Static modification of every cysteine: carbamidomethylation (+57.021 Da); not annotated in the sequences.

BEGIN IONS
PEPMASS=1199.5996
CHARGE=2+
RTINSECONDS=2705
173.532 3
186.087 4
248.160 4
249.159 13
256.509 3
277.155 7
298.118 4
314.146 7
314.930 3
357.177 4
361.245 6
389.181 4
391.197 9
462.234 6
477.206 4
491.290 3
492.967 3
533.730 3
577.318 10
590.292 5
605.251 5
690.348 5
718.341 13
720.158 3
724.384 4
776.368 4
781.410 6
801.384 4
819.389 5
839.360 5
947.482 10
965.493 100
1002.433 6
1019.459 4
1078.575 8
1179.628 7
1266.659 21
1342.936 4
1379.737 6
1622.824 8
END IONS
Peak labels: 186.09 [int(NA)] | 248.16 [y2] | 249.16 [a2] | 277.16 [b2] | 314.15 [int(NAQ)] | 357.18 [int(NEI)] | 361.25 [y3] | 389.18 [int(PSGF)] | 391.20 [b3] | 462.23 [b4] | 577.32 [y5] | 590.29 [b5] | 724.38 [y6] | 776.37 [b6] | 781.41 [y7] | 947.48 [y9-H2O] | 965.49 [y9] | 1002.43 [b8-NH3] | 1019.46 [b8] | 1078.58 [y10] | 1179.63 [y11] | 1266.66 [y12] | 1379.74 [y13] | 1622.82 [y15]
Possible peptides:
1) YLNAQWNEISTIPSGFSELTK - 0.99
Modified residues: none
Molecular formula: C109H164N26O35
Backbone bonds with an ion: 15 of 20
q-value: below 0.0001
Organism: Flavobacterium johnsoniae

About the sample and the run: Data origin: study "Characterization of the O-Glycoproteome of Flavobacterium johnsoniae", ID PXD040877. The sample originates from Flavobacterium johnsoniae UW101. Digestion: trypsin. Instrument | Orbitrap Fusion Lumos.